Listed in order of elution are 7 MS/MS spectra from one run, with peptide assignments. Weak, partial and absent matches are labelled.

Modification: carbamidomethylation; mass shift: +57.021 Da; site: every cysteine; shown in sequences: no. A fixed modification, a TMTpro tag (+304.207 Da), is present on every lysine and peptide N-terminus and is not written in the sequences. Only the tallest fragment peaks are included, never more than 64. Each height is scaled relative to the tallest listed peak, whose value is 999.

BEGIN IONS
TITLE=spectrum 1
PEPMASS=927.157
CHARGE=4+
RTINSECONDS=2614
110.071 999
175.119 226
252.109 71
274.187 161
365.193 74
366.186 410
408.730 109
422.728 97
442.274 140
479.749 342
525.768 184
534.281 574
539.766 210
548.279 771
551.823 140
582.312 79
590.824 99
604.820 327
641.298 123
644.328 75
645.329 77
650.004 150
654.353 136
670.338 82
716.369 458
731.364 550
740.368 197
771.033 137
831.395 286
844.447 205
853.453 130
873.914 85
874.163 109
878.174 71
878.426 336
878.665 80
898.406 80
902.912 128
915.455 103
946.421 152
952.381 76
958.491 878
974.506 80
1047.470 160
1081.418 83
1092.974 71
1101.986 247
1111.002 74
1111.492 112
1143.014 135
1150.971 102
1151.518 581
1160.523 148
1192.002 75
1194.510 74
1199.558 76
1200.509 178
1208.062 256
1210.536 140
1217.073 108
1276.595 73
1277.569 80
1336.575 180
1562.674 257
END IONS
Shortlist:
- HSSDINHLVTQGRES[+79.9663]PEGS[+79.9663]YTDDANQEVR (likely, 65%)
- HSSDINHLVT[+79.9663]QGRESPEGS[+79.9663]YTDDANQEVR (long shot, 30%)
From protein: Formin-binding protein 1-like (FNBP1L, Q5T0N5)
Peak annotations (best match):
imm H: 110.071
b6: 958.491
b7++: 548.279
b4: 731.364
y6: 716.369
b4++: 366.186
b6++: 479.749
b8++: 604.820
y7: 831.395
y14-H3PO4: 1562.674
y1: 175.119
b7-NH3++: 539.766
b5: 844.447
y12-H3PO4: 1336.575
y21-H3PO4++: 1200.509
y2: 274.187
y9: 1047.470
y8: 946.421
b1: 442.274
y10: 1210.536
b9++: 654.353
y20-H3PO4++: 1150.971
b5++: 422.728
b15-H3PO4++: 974.506
y5: 645.329
b19-H3PO4++: 1199.558
int INH: 365.193
int NH: 252.109

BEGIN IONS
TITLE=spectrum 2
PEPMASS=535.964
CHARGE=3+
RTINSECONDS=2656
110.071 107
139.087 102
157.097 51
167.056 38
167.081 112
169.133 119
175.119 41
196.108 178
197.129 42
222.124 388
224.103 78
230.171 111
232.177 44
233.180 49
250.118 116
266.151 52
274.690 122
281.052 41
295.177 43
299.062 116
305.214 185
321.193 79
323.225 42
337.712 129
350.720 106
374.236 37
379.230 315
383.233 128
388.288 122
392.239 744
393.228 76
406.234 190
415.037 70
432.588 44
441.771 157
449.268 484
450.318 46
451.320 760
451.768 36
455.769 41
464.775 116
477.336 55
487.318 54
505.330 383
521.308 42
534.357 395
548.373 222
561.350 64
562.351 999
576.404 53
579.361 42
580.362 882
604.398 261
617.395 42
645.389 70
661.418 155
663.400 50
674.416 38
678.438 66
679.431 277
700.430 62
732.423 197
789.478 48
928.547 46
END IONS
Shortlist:
- SGITS[+79.9663]PVEK (near certain, 99%)
PTMs: phosphorylation on S5
Calculated monoisotopic mass: 1604.8672 Da
From protein: Histone-lysine N-methyltransferase 2D (KMT2D, O14686)
Peak annotations:
b3: 562.351
y2: 580.362
y1: 451.320
b2: 449.268
a3: 534.357
y3: 679.431
b5-H3PO4: 732.423
whole tag: 305.214
y3-H2O: 661.418
int PV-CO: 169.133
b4-H2O: 645.389
b4: 663.400
b7-H3PO4: 928.547
int PV: 197.129

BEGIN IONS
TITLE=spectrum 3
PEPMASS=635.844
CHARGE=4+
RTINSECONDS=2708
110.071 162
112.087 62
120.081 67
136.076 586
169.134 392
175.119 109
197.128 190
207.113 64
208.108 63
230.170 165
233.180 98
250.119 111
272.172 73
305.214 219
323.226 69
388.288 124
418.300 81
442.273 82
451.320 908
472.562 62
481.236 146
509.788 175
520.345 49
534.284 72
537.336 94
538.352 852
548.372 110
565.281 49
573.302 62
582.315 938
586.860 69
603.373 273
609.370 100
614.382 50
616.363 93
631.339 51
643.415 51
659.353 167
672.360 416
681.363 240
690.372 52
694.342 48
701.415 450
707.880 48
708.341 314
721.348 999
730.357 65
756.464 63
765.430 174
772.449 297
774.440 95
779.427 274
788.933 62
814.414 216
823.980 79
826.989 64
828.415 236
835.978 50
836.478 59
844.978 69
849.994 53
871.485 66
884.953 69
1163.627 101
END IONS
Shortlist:
- HAAERPGGT[+79.9663]PTPVIAYSK (very likely, 90%)
PTMs: phosphorylation on T9
Calculated monoisotopic mass: 2539.3445 Da
From protein: Zinc finger and BTB domain-containing protein 4 (ZBTB4, Q9P1Z0)
Peak annotations:
b11-H2O++: 721.348
b9-H3PO4++: 582.315
y1: 451.320
y2: 538.352
imm Y: 136.076
y3: 701.415
int PV-CO: 169.134
y4: 772.449
b13-H3PO4++: 779.427
b11-H3PO4++: 681.363
b13++: 828.415
whole tag: 305.214
int PV: 197.128
imm H: 110.071
b9-H3PO4: 1163.627
b1: 442.273
b14++: 884.953
b15-H3PO4++: 871.485
b11++: 730.357
imm R-NH3: 112.087
parent-H2O++++: 631.339
y2-H2O: 520.345

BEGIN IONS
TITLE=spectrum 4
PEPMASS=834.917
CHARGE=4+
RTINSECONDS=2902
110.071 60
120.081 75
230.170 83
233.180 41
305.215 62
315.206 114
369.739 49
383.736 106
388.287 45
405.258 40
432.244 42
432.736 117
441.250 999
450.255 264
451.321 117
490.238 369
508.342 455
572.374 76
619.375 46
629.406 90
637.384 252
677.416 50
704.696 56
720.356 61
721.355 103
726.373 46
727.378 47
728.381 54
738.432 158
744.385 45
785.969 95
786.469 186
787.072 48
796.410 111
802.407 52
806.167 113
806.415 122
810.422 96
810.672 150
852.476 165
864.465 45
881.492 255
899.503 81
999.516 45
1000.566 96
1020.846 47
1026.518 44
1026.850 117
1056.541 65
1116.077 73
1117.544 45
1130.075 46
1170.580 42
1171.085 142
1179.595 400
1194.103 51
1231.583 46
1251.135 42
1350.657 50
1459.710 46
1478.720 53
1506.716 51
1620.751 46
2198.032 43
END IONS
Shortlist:
- RVS[+79.9663]HDPFAQQRPYENFQNTEGK (near certain, 99%)
PTMs: phosphorylation on S3
Calculated monoisotopic mass: 3335.6334 Da
From protein: Receptor-interacting serine/threonine-protein kinase 1 (RIPK1, Q13546)
Peak annotations:
b5-H3PO4++: 441.250
y2: 508.342
y17++: 1179.595
b5++: 490.238
b5-H3PO4: 881.492
y3: 637.384
y5: 852.476
y4: 738.432
parent-H3PO4++++ iso1: 810.672
y17-NH3++: 1171.085
y1: 451.321
b3-H3PO4++: 315.206
b4-H3PO4++: 383.736
parent-H3PO4++++: 810.422
b3-H3PO4: 629.406
imm F: 120.081
b15-H3PO4++: 1056.541
whole tag: 305.215
imm H: 110.071
int PFAQQR: 728.381
b17-H3PO4++: 1194.103
b3: 727.378
y3-H2O: 619.375
b16-H3PO4++: 1130.075
b14-H3PO4++: 999.516
b18-H3PO4++: 1251.135
y17-H2O++: 1170.580

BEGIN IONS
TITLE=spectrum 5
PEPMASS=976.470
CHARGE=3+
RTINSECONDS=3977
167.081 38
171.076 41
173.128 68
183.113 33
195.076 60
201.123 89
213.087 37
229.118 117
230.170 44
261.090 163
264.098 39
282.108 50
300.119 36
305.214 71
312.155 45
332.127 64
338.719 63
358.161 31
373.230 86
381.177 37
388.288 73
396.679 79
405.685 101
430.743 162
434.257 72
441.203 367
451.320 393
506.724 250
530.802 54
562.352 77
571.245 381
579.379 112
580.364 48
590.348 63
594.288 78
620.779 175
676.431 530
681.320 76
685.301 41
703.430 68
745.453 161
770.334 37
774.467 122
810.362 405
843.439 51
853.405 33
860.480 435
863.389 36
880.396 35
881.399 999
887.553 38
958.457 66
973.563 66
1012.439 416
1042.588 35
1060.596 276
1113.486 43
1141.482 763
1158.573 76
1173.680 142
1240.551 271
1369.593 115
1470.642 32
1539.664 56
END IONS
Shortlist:
- ECSEAMEVETSVISIDS[+79.9663]PQK (near certain, 99%)
PTMs: phosphorylation on S17
Calculated monoisotopic mass: 2926.3838 Da
From protein: TP53-binding protein 1 (TP53BP1, Q12888)
Peak annotations:
b5: 881.399
b7: 1141.482
y3: 676.431
y5-H3PO4: 860.480
b6: 1012.439
b4: 810.362
y1: 451.320
y7-H3PO4: 1060.596
b8: 1240.551
int ME: 261.090
y5-H3PO4++: 430.743
y4-H3PO4: 745.453
y8-H3PO4: 1173.680
int EV: 229.118
b9: 1369.593
y2: 579.379
int IS: 201.123
y4-H3PO4++: 373.230
b2: 594.288
y2-NH3: 562.352
b3: 681.320
y7: 1158.573
b1: 434.257
whole tag: 305.214
int IS-CO: 173.128
y5: 958.457
y6-H3PO4: 973.563
int EAM: 332.127
y3++: 338.719
b11-H2O: 1539.664
y7-H3PO4++: 530.802
a7: 1113.486
b5-H2O: 863.389
int IS-H2O: 183.113
a5: 853.405
b10: 1470.642
int EVE: 358.161

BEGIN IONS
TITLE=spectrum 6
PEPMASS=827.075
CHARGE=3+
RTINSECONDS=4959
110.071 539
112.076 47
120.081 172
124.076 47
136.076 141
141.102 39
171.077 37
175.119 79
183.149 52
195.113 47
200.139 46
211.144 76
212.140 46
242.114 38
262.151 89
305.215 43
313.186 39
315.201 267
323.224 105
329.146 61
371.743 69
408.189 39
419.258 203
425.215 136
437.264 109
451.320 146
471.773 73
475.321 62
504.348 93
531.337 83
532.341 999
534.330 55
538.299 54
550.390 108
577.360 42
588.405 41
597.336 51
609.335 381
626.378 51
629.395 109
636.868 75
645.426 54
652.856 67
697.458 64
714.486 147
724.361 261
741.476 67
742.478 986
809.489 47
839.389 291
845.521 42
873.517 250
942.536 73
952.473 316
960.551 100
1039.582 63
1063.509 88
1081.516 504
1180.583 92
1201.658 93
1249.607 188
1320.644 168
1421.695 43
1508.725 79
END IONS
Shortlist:
- NLPIMSTAS[+79.9663]VEIDDALYSR (near certain, 98%)
PTMs: phosphorylation on S9
Calculated monoisotopic mass: 2478.2038 Da
From protein: Ubiquitin-like modifier-activating enzyme 6 (UBA6, A0AVT1)
Peak annotations:
b2: 532.341
b4: 742.478
y9: 1081.516
y5: 609.335
y8: 952.473
y7: 839.389
y6: 724.361
b5: 873.517
b1: 419.258
y11-H3PO4: 1249.607
y12-H3PO4: 1320.644
a4: 714.486
imm Y: 136.076
y3: 425.215
b3: 629.395
b6: 960.551
a2: 504.348
b9-H3PO4: 1201.658
y10: 1180.583
y2: 262.151
y9-H2O: 1063.509
y14-H3PO4: 1508.725
y1: 175.119
int LP: 211.144
b6-H2O: 942.536
y4: 538.299
int LP-CO: 183.149
whole tag: 305.215
y13-H3PO4: 1421.695
a5: 845.521
y3-NH3: 408.189

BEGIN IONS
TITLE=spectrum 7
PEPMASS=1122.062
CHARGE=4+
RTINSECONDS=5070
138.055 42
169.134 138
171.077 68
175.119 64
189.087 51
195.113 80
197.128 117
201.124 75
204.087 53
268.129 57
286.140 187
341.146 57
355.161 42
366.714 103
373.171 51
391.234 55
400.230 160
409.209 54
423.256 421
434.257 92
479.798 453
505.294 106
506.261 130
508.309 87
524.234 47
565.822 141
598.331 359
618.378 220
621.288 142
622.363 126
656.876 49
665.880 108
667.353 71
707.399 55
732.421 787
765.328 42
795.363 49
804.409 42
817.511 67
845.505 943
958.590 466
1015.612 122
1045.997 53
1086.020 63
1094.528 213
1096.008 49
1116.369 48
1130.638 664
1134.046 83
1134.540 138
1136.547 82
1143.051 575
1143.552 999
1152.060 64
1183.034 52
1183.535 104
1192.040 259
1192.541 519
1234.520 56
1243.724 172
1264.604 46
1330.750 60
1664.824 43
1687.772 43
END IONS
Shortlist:
- EALNIIGDISTSTVSTPVPPPVDDTWLQSASSHS[+79.9663]PTPQR (near certain, 99%)
PTMs: phosphorylation on S34
Calculated monoisotopic mass: 4484.2073 Da
From protein: Dynamin-2 (DNM2, P50570)
Peak annotations:
y21-H3PO4++ iso1: 1143.552
b5: 845.505
b4: 732.421
b8: 1130.638
y21-H3PO4++: 1143.051
y21++ iso1: 1192.541
b6: 958.590
y5: 598.331
y21++: 1192.040
b3: 618.378
y20-H3PO4++: 1094.528
int IGD: 286.140
b9: 1243.724
y3: 400.230
int PPPVDD: 621.288
int PV-CO: 169.134
int PPPVD: 506.261
b7: 1015.612
int PV: 197.128
b2: 505.294
y21-NH3++: 1183.535
b1: 434.257
y11-H3PO4: 1136.547
int PP: 195.113
int IS: 201.124
y6-H3PO4: 667.353
int ST-H2O: 171.077
a5: 817.511
y1: 175.119
b10: 1330.750
y11: 1234.520
int PVPP: 391.234
int PPVD: 409.209
y19-H3PO4++: 1045.997
y21-H2O++: 1183.034
int GDIS: 373.171
int ST: 189.087
int PPVDD: 524.234
y12-H3PO4: 1264.604
y15-H3PO4: 1664.824
y6: 765.328
y7-H3PO4: 804.409

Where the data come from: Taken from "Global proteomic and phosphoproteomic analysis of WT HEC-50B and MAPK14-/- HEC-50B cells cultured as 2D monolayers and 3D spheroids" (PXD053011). Organism of origin: Homo sapiens. Proteins were digested with trypsin. How were the spectra acquired? On Orbitrap Exploris 480, using HCD.